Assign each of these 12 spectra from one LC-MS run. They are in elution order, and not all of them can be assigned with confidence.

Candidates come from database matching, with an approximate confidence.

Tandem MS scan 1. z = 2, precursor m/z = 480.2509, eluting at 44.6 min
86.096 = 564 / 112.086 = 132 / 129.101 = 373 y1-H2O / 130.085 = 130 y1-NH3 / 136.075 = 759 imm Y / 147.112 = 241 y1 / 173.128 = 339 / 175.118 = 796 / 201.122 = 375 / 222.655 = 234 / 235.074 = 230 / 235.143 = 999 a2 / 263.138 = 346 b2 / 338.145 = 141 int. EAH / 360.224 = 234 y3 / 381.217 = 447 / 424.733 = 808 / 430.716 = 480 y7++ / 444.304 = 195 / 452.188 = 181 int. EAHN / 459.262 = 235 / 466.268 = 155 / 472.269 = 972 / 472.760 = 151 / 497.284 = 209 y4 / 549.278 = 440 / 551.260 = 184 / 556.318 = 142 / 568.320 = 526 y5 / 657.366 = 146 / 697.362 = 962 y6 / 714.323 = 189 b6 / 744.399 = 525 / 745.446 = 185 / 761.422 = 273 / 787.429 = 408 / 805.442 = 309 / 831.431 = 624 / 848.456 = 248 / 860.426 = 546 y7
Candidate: VYEAHNVK
Estimated probability: 0.99

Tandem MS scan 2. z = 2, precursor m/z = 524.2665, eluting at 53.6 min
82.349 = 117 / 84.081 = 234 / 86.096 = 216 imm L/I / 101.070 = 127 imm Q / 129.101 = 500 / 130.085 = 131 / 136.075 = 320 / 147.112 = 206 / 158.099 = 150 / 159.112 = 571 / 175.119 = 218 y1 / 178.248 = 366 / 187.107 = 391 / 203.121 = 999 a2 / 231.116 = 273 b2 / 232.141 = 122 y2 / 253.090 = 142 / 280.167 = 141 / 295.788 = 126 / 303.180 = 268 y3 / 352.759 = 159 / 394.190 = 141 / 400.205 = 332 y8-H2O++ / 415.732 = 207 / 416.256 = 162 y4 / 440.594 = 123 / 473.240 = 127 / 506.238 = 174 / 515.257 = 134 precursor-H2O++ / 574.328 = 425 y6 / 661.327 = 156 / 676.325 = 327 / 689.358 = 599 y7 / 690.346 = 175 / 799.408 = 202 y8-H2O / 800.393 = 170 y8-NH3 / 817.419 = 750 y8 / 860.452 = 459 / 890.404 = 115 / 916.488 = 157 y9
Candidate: MVQN(+0.98)GTIAGR
Estimated probability: 0.99

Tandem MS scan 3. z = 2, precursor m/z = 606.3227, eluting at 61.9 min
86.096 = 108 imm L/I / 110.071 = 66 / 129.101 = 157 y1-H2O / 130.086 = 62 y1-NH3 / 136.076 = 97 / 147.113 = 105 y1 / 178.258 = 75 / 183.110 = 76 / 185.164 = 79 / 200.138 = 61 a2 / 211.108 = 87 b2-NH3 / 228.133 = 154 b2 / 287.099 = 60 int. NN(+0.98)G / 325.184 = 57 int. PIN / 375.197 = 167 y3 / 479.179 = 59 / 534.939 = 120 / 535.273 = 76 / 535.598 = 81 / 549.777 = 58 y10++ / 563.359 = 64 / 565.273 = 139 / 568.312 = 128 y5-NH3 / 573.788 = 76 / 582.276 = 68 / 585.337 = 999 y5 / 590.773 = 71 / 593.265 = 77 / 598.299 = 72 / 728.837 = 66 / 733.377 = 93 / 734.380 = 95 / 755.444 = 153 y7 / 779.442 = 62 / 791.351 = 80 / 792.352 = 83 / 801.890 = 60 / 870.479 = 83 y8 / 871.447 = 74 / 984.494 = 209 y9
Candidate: LNNN(+0.98)GIPINNK
Estimated probability: 0.95

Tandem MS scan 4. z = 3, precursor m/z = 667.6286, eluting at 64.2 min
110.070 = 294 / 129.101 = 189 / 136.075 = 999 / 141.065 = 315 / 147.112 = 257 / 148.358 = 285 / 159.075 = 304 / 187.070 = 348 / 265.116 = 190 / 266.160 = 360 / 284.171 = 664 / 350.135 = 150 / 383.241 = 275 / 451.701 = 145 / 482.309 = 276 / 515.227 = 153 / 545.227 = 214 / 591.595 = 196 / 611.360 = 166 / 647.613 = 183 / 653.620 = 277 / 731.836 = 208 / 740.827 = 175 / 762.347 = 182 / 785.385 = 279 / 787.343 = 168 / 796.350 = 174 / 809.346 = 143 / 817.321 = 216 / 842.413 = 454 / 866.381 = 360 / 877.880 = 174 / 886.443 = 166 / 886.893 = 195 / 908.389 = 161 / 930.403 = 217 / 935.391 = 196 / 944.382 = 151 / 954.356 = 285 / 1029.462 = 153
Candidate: no reliable match

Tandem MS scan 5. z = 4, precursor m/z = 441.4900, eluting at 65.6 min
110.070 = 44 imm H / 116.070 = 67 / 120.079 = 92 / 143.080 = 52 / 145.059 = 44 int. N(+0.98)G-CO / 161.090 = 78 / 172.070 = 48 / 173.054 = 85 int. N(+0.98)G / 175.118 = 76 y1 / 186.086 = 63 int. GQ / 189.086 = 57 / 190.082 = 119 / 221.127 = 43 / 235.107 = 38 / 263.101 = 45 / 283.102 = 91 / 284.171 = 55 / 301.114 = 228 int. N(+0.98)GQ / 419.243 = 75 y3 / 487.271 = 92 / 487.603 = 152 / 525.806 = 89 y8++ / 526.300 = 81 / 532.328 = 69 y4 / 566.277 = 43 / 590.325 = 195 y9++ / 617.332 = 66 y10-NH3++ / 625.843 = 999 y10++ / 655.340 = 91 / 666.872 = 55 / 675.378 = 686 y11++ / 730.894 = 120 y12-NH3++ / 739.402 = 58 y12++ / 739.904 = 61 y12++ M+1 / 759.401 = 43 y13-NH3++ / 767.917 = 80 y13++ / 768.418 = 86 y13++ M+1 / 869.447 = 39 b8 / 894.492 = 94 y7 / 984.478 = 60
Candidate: IN(+0.98)GQVAERPQHLIMR
Estimated probability: 0.98

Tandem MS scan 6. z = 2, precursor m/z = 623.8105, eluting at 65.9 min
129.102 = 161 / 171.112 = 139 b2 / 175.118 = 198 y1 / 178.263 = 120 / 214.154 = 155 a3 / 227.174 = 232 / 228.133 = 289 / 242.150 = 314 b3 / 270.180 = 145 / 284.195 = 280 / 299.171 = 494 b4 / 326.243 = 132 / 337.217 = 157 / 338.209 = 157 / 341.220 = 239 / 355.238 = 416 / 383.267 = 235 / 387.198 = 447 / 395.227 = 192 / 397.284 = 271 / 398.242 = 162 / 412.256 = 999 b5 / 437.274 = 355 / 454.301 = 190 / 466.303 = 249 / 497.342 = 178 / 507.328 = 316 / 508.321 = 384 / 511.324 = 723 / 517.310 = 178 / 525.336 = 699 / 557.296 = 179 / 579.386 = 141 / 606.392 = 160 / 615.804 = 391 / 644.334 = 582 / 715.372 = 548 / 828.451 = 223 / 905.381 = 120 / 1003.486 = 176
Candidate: AVAGLETGEGEGR as its M+1 isotope
Estimated probability: 0.35

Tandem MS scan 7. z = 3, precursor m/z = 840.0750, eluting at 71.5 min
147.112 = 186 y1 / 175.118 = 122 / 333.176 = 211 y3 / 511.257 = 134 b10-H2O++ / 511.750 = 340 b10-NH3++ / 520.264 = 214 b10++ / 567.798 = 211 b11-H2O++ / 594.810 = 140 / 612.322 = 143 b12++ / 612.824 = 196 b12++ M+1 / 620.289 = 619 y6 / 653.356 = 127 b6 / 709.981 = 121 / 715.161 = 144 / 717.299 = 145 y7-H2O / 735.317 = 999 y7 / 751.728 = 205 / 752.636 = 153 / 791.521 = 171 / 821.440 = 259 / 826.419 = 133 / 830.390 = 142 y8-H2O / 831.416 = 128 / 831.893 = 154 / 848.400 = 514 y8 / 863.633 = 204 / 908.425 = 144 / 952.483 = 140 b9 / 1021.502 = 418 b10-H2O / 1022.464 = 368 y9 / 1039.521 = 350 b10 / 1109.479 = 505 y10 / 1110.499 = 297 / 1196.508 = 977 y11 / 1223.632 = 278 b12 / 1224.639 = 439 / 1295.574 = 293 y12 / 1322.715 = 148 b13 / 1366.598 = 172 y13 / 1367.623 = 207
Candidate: LTSLHTGNQSLAVSSC[+71.0371]LN[+0.9840]GTEGEK
Estimated probability: 0.90

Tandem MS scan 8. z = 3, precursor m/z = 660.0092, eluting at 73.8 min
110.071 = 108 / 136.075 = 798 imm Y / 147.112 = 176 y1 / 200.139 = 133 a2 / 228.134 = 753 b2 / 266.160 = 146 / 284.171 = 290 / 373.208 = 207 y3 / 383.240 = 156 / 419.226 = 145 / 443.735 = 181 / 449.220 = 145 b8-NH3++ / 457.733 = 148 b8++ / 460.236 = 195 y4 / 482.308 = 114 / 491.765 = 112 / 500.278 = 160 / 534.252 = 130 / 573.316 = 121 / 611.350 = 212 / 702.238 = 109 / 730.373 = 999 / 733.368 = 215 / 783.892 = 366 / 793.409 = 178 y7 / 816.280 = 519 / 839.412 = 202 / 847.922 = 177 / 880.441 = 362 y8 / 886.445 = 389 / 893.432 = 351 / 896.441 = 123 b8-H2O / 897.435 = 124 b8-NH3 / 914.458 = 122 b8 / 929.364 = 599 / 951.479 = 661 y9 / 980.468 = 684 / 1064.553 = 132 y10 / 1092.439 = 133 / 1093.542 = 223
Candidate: (+42.01)-KGSKEDNLIASGYLSPEK
Estimated probability: 0.45
Other contenders: K(+42.01)GSKEDNLIASGYLSPEK [0.30]
These differ only in where the modification sits.

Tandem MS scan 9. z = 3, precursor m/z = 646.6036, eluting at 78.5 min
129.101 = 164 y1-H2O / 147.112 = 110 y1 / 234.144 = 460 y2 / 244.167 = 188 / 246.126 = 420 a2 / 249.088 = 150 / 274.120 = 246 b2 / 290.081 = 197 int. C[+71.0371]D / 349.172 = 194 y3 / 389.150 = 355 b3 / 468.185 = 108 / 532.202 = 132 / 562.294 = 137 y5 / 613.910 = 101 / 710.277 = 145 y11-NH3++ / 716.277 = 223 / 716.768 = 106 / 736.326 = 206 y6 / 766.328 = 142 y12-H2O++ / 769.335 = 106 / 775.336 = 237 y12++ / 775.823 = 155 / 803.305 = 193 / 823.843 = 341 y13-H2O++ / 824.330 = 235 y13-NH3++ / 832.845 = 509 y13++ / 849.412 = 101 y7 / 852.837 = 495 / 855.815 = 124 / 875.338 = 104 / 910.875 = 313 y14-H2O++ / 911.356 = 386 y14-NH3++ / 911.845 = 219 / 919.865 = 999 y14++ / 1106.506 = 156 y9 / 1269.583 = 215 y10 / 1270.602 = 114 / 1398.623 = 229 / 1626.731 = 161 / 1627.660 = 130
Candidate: VC(+71.04)DIEYEQLC(+71.04)NVDSK plus a calcium ion in place of two protons (+37.947 Da), site not determined
Estimated probability: 0.40

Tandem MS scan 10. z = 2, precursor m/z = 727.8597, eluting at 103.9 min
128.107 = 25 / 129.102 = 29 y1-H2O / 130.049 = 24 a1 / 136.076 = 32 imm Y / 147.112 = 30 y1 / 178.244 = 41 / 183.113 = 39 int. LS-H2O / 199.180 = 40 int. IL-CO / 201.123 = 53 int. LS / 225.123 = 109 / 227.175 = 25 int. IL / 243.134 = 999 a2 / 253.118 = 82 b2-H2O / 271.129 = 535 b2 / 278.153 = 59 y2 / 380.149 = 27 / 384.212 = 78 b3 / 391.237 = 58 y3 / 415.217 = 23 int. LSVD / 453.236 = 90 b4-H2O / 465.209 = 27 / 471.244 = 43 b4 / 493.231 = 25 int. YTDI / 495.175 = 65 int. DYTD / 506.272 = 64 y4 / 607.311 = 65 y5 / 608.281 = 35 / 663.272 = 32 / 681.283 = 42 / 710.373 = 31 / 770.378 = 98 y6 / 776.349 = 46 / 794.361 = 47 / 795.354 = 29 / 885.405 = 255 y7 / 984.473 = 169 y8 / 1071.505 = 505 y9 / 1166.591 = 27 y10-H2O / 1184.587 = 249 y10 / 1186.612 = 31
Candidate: (+42.01)-DILSVDYTDIMK
Estimated probability: 0.70

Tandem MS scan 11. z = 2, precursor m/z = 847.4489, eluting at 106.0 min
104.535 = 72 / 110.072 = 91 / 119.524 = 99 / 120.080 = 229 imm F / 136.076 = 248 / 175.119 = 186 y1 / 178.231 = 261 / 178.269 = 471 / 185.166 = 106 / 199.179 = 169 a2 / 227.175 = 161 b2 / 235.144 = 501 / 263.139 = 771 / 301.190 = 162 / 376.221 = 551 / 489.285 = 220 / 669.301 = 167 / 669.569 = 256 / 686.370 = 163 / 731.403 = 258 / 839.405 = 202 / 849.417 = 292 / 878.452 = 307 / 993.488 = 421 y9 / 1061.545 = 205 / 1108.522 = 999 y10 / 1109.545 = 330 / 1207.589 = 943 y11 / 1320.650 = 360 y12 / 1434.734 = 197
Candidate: ILFLVDSSWSAGKDR
Estimated probability: 0.90

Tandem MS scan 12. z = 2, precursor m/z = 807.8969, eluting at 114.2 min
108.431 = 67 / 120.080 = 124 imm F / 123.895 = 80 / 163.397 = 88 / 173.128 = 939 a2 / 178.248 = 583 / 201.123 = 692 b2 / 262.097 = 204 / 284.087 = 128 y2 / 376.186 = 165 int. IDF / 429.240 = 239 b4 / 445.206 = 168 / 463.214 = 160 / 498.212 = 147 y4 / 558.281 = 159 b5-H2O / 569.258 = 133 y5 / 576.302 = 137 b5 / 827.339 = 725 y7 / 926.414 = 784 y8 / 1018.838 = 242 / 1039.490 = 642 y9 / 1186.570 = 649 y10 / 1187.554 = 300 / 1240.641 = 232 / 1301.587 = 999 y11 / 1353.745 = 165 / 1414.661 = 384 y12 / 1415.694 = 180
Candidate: SLIDFLVEEATLNE + a sodium ion in place of a proton (+21.982 Da) (site open)
Estimated probability: 0.90

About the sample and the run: Recorded for this sample: organism: Saccharomyces cerevisiae. Peptides were generated by digestion with trypsin. The technique used to fragment the peptides was HCD.